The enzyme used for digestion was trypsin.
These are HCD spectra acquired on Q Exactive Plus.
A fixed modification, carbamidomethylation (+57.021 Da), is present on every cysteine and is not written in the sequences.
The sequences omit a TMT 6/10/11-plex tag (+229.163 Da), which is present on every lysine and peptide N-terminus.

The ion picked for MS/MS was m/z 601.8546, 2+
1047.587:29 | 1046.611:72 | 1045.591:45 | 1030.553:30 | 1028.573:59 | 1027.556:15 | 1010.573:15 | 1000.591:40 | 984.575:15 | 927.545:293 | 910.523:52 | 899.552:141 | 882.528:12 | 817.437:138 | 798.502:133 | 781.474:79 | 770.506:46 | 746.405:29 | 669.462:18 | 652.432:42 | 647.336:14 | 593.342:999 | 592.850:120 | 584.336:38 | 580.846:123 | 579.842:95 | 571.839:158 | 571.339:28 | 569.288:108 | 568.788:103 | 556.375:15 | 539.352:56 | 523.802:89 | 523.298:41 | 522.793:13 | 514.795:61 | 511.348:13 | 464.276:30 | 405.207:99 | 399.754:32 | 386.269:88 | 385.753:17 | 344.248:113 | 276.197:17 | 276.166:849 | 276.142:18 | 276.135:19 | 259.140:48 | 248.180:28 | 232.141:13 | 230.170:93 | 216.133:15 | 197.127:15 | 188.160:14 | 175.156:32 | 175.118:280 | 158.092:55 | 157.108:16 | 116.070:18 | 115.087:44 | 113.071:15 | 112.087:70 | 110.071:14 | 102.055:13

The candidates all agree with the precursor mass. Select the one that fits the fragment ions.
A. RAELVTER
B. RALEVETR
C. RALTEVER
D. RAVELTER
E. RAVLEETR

Pick E, RAVLEETR.

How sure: firm
Annotation: 102.055 E immonium; 112.087 R-NH3 immonium; 157.108 y1-H2O; 158.092 y1-NH3; 175.118 y1; 230.170 cleaved tag; 259.140 y2-NH3; 276.166 y2; 386.269 b1; 399.754 b5(2+); 405.207 y3; 464.276 b6(2+); 514.795 b7(2+); 539.352 b3-NH3; 556.375 b3; 592.850 prec-H2O(2+); 593.342 prec-NH3(2+); 647.336 y5; 652.432 b4-NH3; 669.462 b4; 746.405 y6; 770.506 a5; 781.474 b5-NH3; 798.502 b5; 817.437 y7; 899.552 a6; 910.523 b6-NH3; 927.545 b6; 1010.573 b7-H2O